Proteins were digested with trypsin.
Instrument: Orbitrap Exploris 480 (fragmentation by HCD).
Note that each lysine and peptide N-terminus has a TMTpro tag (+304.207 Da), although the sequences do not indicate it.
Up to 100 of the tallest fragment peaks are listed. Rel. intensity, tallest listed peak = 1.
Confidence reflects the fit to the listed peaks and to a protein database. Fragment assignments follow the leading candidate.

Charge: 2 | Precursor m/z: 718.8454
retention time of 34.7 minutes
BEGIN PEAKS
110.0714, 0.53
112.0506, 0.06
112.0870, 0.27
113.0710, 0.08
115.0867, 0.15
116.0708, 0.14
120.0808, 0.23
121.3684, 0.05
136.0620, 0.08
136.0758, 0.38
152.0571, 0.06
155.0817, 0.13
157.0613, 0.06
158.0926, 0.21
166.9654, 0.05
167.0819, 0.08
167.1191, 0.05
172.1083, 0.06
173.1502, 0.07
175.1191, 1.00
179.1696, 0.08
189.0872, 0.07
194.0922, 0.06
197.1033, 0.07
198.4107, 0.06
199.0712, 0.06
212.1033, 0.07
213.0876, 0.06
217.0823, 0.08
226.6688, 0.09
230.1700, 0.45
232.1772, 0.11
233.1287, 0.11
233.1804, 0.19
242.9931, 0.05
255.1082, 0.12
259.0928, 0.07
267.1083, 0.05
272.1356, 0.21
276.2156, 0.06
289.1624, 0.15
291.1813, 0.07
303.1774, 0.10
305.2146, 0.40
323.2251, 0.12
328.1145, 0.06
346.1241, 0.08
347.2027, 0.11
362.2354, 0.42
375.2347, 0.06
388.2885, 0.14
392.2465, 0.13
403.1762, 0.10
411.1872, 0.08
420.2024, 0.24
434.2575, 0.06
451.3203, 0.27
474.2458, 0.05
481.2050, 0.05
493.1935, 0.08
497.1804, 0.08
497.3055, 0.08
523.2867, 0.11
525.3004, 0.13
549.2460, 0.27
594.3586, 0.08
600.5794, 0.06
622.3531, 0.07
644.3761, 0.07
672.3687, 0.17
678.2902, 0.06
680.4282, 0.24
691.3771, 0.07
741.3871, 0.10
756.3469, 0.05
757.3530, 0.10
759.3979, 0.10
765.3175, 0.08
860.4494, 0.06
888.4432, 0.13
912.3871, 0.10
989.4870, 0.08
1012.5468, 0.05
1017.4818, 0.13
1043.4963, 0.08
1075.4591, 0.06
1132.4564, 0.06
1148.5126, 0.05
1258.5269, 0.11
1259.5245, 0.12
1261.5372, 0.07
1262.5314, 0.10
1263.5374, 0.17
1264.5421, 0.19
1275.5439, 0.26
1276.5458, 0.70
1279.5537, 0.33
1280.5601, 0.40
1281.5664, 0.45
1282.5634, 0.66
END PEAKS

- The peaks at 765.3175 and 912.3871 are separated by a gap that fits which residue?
  gap=147.0696; residue=phenylalanine (F); residue mass=147.0684

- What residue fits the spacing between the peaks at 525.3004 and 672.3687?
  The distance between the peaks is 147.0683, which fits the residue mass of phenylalanine (F), 147.0684.

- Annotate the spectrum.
  175.1191 is y1, 289.1624 is y2, 420.2024 is y3, 549.2460 is y4, 678.2902 is y5, 765.3175 is y6, 912.3871 is y7, 1075.4591 is y8, 362.2354 is b1, 525.3004 is b2, 672.3687 is b3, 759.3979 is b4, 888.4432 is b5, 1017.4818 is b6, 158.0926 is y1-NH3, 272.1356 is y2-NH3, 403.1762 is y3-NH3, 741.3871 is b4-H2O, 497.3055 is a2, 644.3761 is a3, 860.4494 is a5, 989.4870 is a6, 328.1145 is internal-SEE-H2O, 346.1241 is internal-SEE, 493.1935 is internal-FSEE, 112.0870 is imm R-NH3, 120.0808 is imm F, 136.0758 is imm Y, 305.2146 is cleaved tag

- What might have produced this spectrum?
  GYFSEEMNR - 0.99

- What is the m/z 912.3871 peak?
  Identity of m/z 912.3871: y7 - the last 7 residues (FSEEMNR), charge 1+.

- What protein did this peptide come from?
  Plectin (PLEC, Q15149), residues 3629 to 3637.

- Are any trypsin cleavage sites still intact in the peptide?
  No missed cleavages.